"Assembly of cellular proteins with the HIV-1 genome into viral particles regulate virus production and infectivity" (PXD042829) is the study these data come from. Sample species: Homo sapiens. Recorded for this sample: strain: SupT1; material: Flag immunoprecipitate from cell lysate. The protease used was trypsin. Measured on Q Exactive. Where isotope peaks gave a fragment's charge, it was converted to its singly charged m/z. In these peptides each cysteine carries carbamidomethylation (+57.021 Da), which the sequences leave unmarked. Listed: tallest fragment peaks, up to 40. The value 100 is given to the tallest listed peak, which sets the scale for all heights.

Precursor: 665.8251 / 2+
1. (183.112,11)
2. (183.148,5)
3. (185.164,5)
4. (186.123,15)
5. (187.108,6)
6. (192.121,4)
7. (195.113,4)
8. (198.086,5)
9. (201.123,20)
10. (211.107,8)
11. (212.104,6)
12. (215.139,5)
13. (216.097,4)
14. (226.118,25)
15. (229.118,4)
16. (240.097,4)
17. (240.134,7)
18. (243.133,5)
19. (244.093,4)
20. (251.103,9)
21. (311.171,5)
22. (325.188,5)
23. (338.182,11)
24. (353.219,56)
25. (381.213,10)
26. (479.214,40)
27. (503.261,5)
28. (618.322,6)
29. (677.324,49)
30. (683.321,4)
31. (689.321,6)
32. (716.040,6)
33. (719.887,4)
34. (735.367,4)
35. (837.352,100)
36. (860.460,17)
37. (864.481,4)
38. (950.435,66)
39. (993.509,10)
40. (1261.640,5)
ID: [Gln->pyro-Glu]-QVGIICGQESTR, probability 90%
Mods: cyclisation to pyroglutamate on the N-terminus | Molecular formula: C54H91N17O20S | Precursor mass error: +0.7 ppm | Backbone bonds with an ion: 4 of 11 | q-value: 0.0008 | Protein's organism: Homo sapiens | Precursor neutral mass: 1329.636 Da
What each peak is: {"y_6": 677.32, "y_7": 837.35, "y_8": 950.44, "b_2": 211.11, "b_4": 381.21, "b_3-17": 251.10, "a_2": 183.11, "a_3": 240.13, "a_4": 353.22}